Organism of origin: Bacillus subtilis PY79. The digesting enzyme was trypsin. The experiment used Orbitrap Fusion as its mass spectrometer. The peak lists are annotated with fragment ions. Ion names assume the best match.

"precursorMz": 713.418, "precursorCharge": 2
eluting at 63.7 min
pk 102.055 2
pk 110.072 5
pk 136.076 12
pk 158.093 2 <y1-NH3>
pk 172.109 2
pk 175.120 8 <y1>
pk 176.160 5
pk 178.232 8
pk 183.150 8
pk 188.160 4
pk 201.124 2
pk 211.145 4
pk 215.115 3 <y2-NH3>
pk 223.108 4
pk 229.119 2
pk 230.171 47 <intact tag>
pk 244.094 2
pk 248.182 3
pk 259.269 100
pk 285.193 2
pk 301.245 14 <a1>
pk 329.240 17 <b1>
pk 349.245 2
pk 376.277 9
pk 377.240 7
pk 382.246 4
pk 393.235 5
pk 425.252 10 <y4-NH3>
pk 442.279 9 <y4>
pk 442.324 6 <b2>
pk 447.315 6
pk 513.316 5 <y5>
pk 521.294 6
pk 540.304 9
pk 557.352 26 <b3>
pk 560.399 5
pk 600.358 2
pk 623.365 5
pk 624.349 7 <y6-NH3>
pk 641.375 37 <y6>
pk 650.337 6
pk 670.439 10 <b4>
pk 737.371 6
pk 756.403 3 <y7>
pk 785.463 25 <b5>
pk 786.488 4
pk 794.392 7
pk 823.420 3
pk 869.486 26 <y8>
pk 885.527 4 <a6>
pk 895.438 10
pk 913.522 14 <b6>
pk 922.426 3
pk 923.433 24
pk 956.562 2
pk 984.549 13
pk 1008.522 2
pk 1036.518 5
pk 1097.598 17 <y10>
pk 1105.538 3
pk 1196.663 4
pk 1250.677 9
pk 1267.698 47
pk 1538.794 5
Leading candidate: [TMT6plex]-VIDIDQAPIGR (0.99)
Calculated mass: 1424.8190 Da
Explained intensity: 43%
Cleavages seen: 8 of 10
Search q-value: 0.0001
Source protein: UvrABC system protein A (uvrA, O34863)
Position in protein: 683-693
Taxon: Bacillus subtilis
Measured neutral mass: 1424.821 Da
Residues the ladder does not order: P8-G10